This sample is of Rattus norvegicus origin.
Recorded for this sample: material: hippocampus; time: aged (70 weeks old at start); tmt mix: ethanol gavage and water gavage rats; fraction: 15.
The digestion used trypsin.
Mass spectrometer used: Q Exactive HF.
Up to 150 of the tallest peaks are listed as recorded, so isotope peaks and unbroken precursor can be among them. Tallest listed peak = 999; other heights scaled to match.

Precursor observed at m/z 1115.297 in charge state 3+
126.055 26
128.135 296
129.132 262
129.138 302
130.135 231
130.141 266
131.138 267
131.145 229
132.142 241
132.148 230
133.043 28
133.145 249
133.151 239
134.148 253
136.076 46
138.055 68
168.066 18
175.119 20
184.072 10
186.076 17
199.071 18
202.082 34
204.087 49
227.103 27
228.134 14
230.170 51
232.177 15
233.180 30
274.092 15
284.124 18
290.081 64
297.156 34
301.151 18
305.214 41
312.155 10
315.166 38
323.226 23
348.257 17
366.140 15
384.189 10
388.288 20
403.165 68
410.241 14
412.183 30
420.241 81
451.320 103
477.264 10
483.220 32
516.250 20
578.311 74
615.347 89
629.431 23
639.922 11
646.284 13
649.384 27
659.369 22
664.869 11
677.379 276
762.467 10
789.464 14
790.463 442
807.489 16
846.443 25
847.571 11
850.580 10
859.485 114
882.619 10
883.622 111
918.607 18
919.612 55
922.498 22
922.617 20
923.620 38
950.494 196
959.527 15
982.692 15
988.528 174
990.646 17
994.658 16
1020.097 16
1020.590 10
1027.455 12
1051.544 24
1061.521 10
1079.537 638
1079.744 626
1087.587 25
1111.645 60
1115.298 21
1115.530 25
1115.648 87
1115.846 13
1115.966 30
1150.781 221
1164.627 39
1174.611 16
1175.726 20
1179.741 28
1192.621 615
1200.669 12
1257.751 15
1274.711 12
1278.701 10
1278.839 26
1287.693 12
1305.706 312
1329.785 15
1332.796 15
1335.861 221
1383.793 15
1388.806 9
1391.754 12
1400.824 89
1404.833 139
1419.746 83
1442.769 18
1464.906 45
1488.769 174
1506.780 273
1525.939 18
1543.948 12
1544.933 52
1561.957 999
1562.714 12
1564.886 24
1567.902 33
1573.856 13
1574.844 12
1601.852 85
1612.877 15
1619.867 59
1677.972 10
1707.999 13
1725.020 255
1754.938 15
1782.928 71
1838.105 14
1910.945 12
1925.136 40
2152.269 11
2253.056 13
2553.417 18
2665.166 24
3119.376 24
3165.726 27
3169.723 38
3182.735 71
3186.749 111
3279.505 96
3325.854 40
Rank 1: (tmtpro)-DGTVLC(cam)ELINSLYPEGQAPVK(tmtpro)K(tmtpro)
Assignment confidence: confident, 99%
Competing matches: none found
PTMs: a TMTpro tag on the N-terminus, carbamidomethylation on C6, a TMTpro tag on K21 and a TMTpro tag on K22
Elemental formula: C131[13C]21H250N30[15N]6O44S
Theoretical neutral mass: 3342.8679 Da
Intensity explained: 81%
Cleavages seen: 21 of 21
Source protein: Transgelin-2 (Tagln2, Q5XFX0)
Location: 58-79
Taxon: Rattus norvegicus
Order not fixed by the main ion series: none
Fragment ions: [(128.14, "reporter ion"), (129.13, "reporter ion"), (129.14, "reporter ion"), (130.14, "reporter ion"), (130.14, "reporter ion"), (131.14, "reporter ion"), (131.15, "reporter ion"), (132.14, "reporter ion"), (132.15, "reporter ion"), (133.04, "C(cam) immonium"), (133.15, "reporter ion"), (133.15, "reporter ion"), (134.15, "reporter ion"), (136.08, "Y immonium"), (184.07, "NS-H2O internal"), (202.08, "NS internal"), (227.10, "PE internal"), (228.13, "IN internal"), (284.12, "PEG internal"), (290.08, "C(cam)E internal"), (297.16, "QAP internal"), (305.21, "whole tag"), (315.17, "INS internal"), (403.17, "LC(cam)E internal"), (412.18, "PEGQ internal"), (420.24, "b(1)"), (451.32, "y(1)"), (477.26, "b(2)"), (483.22, "PEGQA internal"), (516.25, "LC(cam)EL internal"), (578.31, "b(3)"), (629.43, "PVK(tmtpro) internal"), (639.92, "y(6)++"), (649.38, "a(4)"), (659.37, "b(4)-H2O"), (677.38, "b(4)"), (762.47, "a(5)"), (790.46, "b(5)"), (883.62, "y(2)"), (922.50, "a(6)"), (950.49, "b(6)"), (982.69, "y(3)"), (1020.10, "y(13)++"), (1020.59, "y(13)++ isotope"), (1051.54, "a(7)"), (1061.52, "b(7)-H2O"), (1079.54, "b(7)"), (1079.74, "y(4)"), (1115.30, "parent+++"), (1150.78, "y(5)"), (1164.63, "a(8)"), (1174.61, "b(8)-H2O"), (1192.62, "b(8)"), (1278.84, "y(6)"), (1287.69, "b(9)-H2O"), (1305.71, "b(9)"), (1335.86, "y(7)"), (1383.79, "y(19)++"), (1391.75, "a(10)"), (1419.75, "b(10)"), (1464.91, "y(8)"), (1488.77, "b(11)-H2O"), (1506.78, "b(11)"), (1543.95, "y(9)-H2O"), (1544.93, "y(9)-NH3"), (1561.96, "y(9)"), (1601.85, "b(12)-H2O"), (1619.87, "b(12)"), (1708.00, "y(10)-NH3"), (1725.02, "y(10)"), (1754.94, "a(13)"), (1782.93, "b(13)"), (1838.11, "y(11)"), (1925.14, "y(12)"), (2152.27, "y(14)")]